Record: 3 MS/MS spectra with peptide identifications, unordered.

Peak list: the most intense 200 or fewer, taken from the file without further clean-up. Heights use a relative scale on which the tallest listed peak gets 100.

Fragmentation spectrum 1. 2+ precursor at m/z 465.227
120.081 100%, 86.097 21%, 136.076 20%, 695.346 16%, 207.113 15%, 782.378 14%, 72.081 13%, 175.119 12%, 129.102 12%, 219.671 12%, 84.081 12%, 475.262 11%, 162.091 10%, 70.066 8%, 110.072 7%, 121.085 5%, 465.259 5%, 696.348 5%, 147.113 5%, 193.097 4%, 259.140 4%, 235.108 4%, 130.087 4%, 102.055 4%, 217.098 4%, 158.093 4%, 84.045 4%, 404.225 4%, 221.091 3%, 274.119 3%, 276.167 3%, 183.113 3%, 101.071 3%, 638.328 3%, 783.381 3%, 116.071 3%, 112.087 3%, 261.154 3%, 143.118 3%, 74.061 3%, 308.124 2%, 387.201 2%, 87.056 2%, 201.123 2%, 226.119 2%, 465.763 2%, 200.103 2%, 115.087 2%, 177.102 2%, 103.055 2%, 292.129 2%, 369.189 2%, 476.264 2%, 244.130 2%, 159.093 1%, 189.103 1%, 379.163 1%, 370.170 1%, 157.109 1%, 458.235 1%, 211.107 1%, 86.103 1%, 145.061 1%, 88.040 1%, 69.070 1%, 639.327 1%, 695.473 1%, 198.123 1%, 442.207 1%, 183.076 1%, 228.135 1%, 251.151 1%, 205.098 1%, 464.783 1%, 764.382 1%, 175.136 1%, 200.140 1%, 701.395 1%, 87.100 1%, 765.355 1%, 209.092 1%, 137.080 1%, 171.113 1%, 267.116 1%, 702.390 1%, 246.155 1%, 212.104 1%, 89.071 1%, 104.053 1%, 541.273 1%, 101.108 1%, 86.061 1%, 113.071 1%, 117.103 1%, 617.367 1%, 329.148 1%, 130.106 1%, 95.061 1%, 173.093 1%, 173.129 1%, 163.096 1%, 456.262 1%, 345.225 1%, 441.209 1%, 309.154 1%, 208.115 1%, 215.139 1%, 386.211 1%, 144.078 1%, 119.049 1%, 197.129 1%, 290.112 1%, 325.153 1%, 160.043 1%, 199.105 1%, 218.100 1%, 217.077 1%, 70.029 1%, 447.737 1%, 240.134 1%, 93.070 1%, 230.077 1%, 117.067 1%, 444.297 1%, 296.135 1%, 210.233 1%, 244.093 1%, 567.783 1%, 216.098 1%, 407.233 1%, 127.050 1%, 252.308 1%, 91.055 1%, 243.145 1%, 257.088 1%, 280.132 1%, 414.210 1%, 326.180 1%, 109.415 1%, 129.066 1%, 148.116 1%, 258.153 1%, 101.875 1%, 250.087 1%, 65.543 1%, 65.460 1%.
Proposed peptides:
  FSGYAQTR (confidence 99%)
Mods: none
Formula: C41H60N12O13
Explained intensity: 57%
Source protein: Ubiquitin carboxyl-terminal hydrolase 2, putative (PF3D7_0516700, Q8I3U1)
Ion assignments:
* 175.119 = y_1 +R
* 276.167 = y_2 +T
* 404.225 = y_3 +Q
* 475.262 = y_4 +A
* 638.328 = y_5 +Y
* 695.346 = y_6 +G
* 782.378 = y_7 +S
* 235.108 = b_2 +FS
* 292.129 = b_3 +G
* 157.109 = y_1-H2O
* 158.093 = y_1-NH3
* 258.153 = y_2-H2O
* 259.140 = y_2-NH3
* 386.211 = y_3-H2O
* 387.201 = y_3-NH3
* 458.235 = y_4-NH3
* 765.355 = y_7-NH3
* 217.098 = b_2-H2O
* 274.119 = b_3-H2O
* 207.113 = a_2
* 117.067 = int. SG-CO
* 127.050 = int. SG-H2O
* 145.061 = int. SG
* 193.097 = int. GY-CO
* 200.103 = int. AQ
* 221.091 = int. GY
* 290.112 = int. SGY-H2O
* 308.124 = int. SGY
* 379.163 = int. SGYA
* 74.061 = imm T
* 84.045 = imm Q-NH3
* 101.071 = imm Q
* 112.087 = imm R-NH3
* 120.081 = imm F
* 136.076 = imm Y
* 121.085 = imm F+i
* 137.080 = imm Y+i
* 208.115 = a_2+i
* 218.100 = b_2-H2O+i
* 476.264 = y_4+i
* 639.327 = y_5+i
* 696.348 = y_6+i
* 783.381 = y_7+i

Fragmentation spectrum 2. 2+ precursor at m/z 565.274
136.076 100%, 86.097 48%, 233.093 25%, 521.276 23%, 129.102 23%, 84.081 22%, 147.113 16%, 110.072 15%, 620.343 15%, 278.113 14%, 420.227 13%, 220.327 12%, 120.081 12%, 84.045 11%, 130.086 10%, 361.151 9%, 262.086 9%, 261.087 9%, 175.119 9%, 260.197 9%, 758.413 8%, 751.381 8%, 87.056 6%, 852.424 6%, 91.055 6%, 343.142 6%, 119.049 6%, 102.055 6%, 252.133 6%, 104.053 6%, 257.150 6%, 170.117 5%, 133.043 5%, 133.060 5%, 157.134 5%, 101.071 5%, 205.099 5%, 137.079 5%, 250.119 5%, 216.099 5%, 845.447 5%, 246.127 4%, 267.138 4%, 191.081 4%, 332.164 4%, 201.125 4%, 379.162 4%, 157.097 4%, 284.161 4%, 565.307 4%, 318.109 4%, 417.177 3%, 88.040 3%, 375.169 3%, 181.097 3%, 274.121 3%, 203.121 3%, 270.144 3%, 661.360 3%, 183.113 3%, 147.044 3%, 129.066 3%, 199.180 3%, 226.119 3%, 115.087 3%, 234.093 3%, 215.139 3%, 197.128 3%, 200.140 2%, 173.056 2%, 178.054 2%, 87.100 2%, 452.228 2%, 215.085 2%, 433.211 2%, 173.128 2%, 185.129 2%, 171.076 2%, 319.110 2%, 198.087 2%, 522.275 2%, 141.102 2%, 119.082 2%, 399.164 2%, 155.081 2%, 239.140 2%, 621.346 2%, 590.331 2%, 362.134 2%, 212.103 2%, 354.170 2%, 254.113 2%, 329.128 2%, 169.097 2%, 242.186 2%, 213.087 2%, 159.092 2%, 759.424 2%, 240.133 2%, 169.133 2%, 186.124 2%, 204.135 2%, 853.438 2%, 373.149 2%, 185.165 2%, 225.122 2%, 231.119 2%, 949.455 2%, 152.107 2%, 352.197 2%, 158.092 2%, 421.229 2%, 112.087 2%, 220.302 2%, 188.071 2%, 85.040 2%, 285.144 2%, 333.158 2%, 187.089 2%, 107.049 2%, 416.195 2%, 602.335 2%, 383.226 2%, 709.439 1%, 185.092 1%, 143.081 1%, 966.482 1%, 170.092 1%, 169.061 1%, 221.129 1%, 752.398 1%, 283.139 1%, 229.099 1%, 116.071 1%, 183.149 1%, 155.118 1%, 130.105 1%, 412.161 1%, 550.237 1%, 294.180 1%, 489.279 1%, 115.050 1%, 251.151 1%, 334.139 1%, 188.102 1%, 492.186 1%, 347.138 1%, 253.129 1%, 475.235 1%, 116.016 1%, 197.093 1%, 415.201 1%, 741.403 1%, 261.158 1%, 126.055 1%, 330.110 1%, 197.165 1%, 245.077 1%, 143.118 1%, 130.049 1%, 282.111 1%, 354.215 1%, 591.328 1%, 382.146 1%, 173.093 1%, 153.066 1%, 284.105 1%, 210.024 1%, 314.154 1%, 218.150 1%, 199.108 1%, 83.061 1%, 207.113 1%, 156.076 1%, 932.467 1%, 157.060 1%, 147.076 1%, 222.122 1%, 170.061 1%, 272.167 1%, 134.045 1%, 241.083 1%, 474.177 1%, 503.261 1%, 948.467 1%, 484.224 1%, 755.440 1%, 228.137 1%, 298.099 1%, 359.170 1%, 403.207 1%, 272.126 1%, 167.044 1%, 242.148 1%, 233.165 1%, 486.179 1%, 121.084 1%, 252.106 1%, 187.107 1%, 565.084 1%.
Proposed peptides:
  YNTMVTC[Carbamidomethyl]LK (confidence 99%)
Mods: carbamidomethylation on C7
Formula: C48H80N12O15S2
Explained intensity: 53%
Source protein: ATP-dependent RNA helicase, putative (PF3D7_0602100, C6KSM1)
Ion assignments:
* 147.113 = y_1 +K
* 260.197 = y_2 +L
* 420.227 = y_3 +C[Carbamidomethyl]
* 521.276 = y_4 +T
* 620.343 = y_5 +V
* 751.381 = y_6 +M
* 852.424 = y_7 +T
* 966.482 = y_8 +N
* 278.113 = b_2 +YN
* 379.162 = b_3 +T
* 129.102 = y_1-H2O
* 130.086 = y_1-NH3
* 242.186 = y_2-H2O
* 503.261 = y_4-H2O
* 252.133 = y_4-H2O^2
* 602.335 = y_5-H2O
* 948.467 = y_8-H2O
* 949.455 = y_8-NH3
* 261.087 = b_2-NH3
* 361.151 = b_3-H2O
* 362.134 = b_3-NH3
* 492.186 = b_4-H2O
* 250.119 = a_2
* 173.128 = int. VT-CO
* 183.113 = int. VT-H2O
* 188.102 = int. NT-CO
* 198.087 = int. NT-H2O
* 201.125 = int. VT
* 216.099 = int. NT
* 246.127 = int. C[Carbamidomethyl]L-CO
* 262.086 = int. TC[Carbamidomethyl]
* 274.121 = int. C[Carbamidomethyl]L
* 314.154 = int. TMV-H2O
* 329.128 = int. NTM-H2O
* 332.164 = int. TMV
* 347.138 = int. NTM
* 375.169 = int. TC[Carbamidomethyl]L
* 433.211 = int. TMVT
* 84.081 = imm K-NH3
* 86.097 = imm L/I
* 87.056 = imm N
* 104.053 = imm M
* 133.043 = imm C(cam)
* 136.076 = imm Y
* 87.100 = imm L/I+i
* 130.105 = y_1-H2O+i
* 134.045 = imm C(cam)+i
* 137.079 = imm Y+i
* 421.229 = y_3+i
* 522.275 = y_4+i
* 621.346 = y_5+i

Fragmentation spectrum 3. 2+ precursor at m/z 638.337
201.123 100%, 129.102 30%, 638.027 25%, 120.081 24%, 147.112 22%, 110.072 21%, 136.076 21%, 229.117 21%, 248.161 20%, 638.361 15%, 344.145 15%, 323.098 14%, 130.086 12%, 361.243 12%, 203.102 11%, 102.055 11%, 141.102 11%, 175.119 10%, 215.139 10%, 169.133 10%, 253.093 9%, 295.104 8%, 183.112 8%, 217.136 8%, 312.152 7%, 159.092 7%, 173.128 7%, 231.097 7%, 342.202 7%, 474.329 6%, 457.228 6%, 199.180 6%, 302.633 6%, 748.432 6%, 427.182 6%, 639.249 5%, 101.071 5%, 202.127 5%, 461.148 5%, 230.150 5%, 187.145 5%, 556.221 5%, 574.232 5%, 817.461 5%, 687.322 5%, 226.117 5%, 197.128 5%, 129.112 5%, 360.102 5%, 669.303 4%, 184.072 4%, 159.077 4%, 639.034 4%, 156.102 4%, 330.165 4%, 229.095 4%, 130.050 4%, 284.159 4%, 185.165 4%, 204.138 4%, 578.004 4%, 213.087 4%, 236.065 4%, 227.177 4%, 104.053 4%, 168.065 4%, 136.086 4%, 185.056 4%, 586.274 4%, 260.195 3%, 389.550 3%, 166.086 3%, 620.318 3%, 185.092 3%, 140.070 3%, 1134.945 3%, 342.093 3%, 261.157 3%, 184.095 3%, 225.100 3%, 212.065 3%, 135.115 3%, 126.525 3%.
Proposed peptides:
  DLTEDDLLITK (confidence 99%)
Mods: none
Formula: C55H94N12O22
Explained intensity: 44%
Source protein: Coronin (PF3D7_1251200, Q8I4S2)
Ion assignments:
* 147.112 = y_1 +K
* 248.161 = y_2 +T
* 361.243 = y_3 +I
* 474.329 = y_4 +L
* 817.461 = y_7 +DDL
* 229.117 = b_2 +DL
* 330.165 = b_3 +T
* 574.232 = b_5 +ED
* 129.102 = y_1-H2O
* 130.086 = y_1-NH3
* 230.150 = y_2-H2O
* 312.152 = b_3-H2O
* 556.221 = b_5-H2O
* 201.123 = a_2
* 342.093 = int. EDD-H2O
* 342.202 = int. DLL
* 344.145 = int. DDL
* 360.102 = int. EDD
* 457.228 = int. DDLL
* 461.148 = int. TEDD
* 102.055 = imm E
* 202.127 = a_2+i

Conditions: Species of origin: Plasmodium falciparum 3D7. Conditions of this sample: genotype: episomal PfRbx1-myc expression; treatment: Myc-Trap immunoprecipitation; extract: anti-Myc immunoprecipitate eluate. Digestion protease: trypsin. The instrument in this experiment was Q Exactive HF; ions were fragmented by HCD.